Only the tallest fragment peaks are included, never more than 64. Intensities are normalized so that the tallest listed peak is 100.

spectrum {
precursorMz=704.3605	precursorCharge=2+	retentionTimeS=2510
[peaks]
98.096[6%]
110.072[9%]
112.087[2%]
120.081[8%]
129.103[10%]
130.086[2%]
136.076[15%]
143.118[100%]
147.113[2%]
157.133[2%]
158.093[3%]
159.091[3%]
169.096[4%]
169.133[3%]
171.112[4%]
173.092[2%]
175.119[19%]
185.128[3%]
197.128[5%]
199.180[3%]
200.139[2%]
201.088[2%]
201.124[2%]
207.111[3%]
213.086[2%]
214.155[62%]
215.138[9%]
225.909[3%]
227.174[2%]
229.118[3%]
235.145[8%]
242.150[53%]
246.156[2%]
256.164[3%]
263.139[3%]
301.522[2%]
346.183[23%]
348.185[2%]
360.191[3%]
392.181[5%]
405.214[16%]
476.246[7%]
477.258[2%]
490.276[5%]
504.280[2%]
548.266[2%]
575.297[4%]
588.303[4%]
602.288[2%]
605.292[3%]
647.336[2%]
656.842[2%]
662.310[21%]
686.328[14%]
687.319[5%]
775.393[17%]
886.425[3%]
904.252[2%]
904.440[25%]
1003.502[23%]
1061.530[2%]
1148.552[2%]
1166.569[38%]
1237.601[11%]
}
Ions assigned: 112.087: immonium R-NH3, 136.076: immonium Y, 143.118: a1, 158.093: y1-NH3, 171.112: b1, 173.092: internal AT, 175.119: y1, 201.088: internal EA, 201.124: internal VE-CO, 214.155: a2, 229.118: internal VE, 235.145: internal YV-CO, 242.150: b2, 263.139: internal YV, 392.181: internal YVE, 405.214: b3, 476.246: y4, 504.280: b4, 605.292: y5, 662.310: y6, 775.393: y7, 886.425: y8-H2O, 904.440: y8, 1003.502: b9, 1148.552: y10-H2O, 1166.569: y10, 1237.601: y11
Sequence: [+57.0215]-LAYVEIGEATER, leaning, 80% or anything else, doubtful, 20%
Precursor neutral mass: 1406.706 Da

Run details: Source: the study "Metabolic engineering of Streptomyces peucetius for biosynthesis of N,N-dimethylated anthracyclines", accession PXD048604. The sample was sourced from Streptomyces peucetius subsp. caesius. Digest: trypsin. The fragmentation method was HCD, and the measurements were made on Q Exactive HF.